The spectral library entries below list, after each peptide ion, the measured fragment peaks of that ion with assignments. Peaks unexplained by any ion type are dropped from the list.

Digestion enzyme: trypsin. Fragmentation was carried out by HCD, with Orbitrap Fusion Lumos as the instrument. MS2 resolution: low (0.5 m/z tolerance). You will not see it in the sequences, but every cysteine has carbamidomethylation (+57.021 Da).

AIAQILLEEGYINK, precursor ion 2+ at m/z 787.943
157.13 = 39.9% "a2"; 185.14 = 45.2% "b2"; 243.21 = 5.4% "y2-H2O"; 244.14 = 5.4% "y2-NH3"; 256.17 = 15.2% "b3"
261.17 = 30.5% "y2"; 374.26 = 19.8% "y3"; 384.26 = 41.3% "b4"; 385.24 = 6.2% "b4 isotope"; 469.36 = 13.0% "a5"
479.24 = 6.7% "b5-H2O"; 480.28 = 10.0% "b5-NH3"; 497.34 = 24.2% "b5"; 537.38 = 12.1% "y4"; 592.27 = 11.4% "b6-H2O"
594.36 = 33.7% "y5"; 595.38 = 8.3% "y5 isotope"; 610.43 = 12.1% "b6"; 651.60 = 11.3% "y11-H2O++"; 705.40 = 21.5% "y6-H2O or b7-H2O"
723.42 = 35.1% "y6"; 724.41 = 9.8% "y6 isotope"; 834.45 = 10.9% "y7-H2O or b8-H2O"; 852.47 = 53.5% "y7"; 853.43 = 18.6% "y7 isotope"
965.55 = 71.6% "y8"; 966.56 = 31.3% "y8 isotope"; 1078.59 = 100.0% "y9"; 1079.62 = 50.7% "y9 isotope"; 1191.72 = 50.0% "y10"
1192.74 = 25.3% "y10 isotope"; 1302.78 = 5.5% "y11-NH3"; 1319.75 = 11.5% "y11"; 1320.81 = 5.1% "y11 isotope"; 1390.83 = 22.1% "y12"
1391.81 = 15.2% "y12 isotope"
Confidence: 99%

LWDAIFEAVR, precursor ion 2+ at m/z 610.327
159.07 = 6.1% "imm W"; 272.19 = 22.3% "a2"; 300.19 = 17.9% "b2"; 345.30 = 9.4% "y3"; 415.21 = 16.2% "b3"
416.26 = 5.6% "b3 isotope"; 458.21 = 4.2% "a4"; 474.24 = 10.1% "y4"; 486.24 = 5.3% "b4"; 601.46 = 3.8% "parent-H2O++"
621.43 = 38.1% "y5"; 622.37 = 13.5% "y5 isotope"; 734.45 = 23.0% "y6"; 735.44 = 9.4% "y6 isotope"; 805.52 = 30.2% "y7"
806.46 = 15.1% "y7 isotope"; 920.56 = 100.0% "y8"; 921.51 = 57.0% "y8 isotope"; 1106.63 = 11.4% "y9"
Confidence: 99%

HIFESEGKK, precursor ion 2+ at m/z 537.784
223.20 = 57.3% "a2"; 251.15 = 42.5% "b2"; 275.15 = 7.8% "y2"; 332.28 = 9.3% "y3"; 398.33 = 6.6% "b3"
527.32 = 6.7% "b4"; 528.55 = 41.6% "parent-H2O++"; 548.32 = 7.0% "y5"; 677.46 = 10.3% "y6"; 743.41 = 9.6% "b6"
800.33 = 5.5% "b7"; 824.46 = 100.0% "y7"; 825.49 = 39.1% "y7 isotope"; 928.45 = 10.3% "b8"; 937.55 = 26.4% "y8"
938.44 = 13.8% "y8 isotope"
Confidence: 99%

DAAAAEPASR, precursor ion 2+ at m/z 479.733
159.06 = 34.7% "a2"; 175.11 = 17.8% "y1"; 187.10 = 55.4% "b2"; 240.19 = 16.8% "b3-H2O"; 258.10 = 59.3% "b3"
329.22 = 25.4% "b4"; 333.18 = 21.2% "y3"; 351.30 = 13.5% "y7++"; 386.87 = 19.2% "y8++"; 413.26 = 24.4% "y4-NH3 or y9-H2O++"
430.34 = 94.7% "y4"; 431.33 = 20.1% "y4 isotope"; 559.34 = 50.5% "y5"; 630.40 = 100.0% "y6"; 631.37 = 39.5% "y6 isotope"
701.39 = 86.9% "y7"; 702.37 = 36.9% "y7 isotope"; 772.44 = 42.9% "y8"; 773.45 = 22.2% "y8 isotope"
Confidence: 99%

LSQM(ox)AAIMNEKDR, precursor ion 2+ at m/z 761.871
173.13 = 7.9% "a2"; 175.07 = 21.7% "y1"; 183.20 = 6.6% "b2-H2O"; 201.08 = 7.9% "b2"; 290.17 = 14.1% "y2"
311.22 = 14.7% "b3-H2O"; 329.14 = 11.8% "b3"; 401.24 = 9.8% "y3-NH3"; 418.26 = 14.9% "y3"; 444.25 = 7.5% "y7-H2O++"
476.30 = 17.4% "b4"; 489.01 = 8.2% "y8++"; 547.30 = 11.7% "y4 or b5"; 597.85 = 16.2% "y10++"; 600.37 = 7.9% "b6-H2O"
618.38 = 8.4% "b6"; 644.31 = 7.7% "y5-NH3"; 653.08 = 42.5% "y11-H2O++"; 661.50 = 39.1% "y5"; 662.35 = 10.6% "y5 isotope"
705.53 = 21.9% "y12++"; 731.40 = 8.0% "b7"; 792.47 = 100.0% "y6"; 793.53 = 25.9% "y6 isotope"; 888.37 = 6.4% "y7-NH3"
905.49 = 74.7% "y7"; 906.50 = 29.3% "y7 isotope"; 976.56 = 84.8% "y8"; 977.53 = 36.5% "y8 isotope"; 1047.59 = 85.0% "y9"
1048.60 = 37.5% "y9 isotope"; 1194.62 = 26.1% "y10"; 1195.65 = 13.8% "y10 isotope"
Confidence: 99%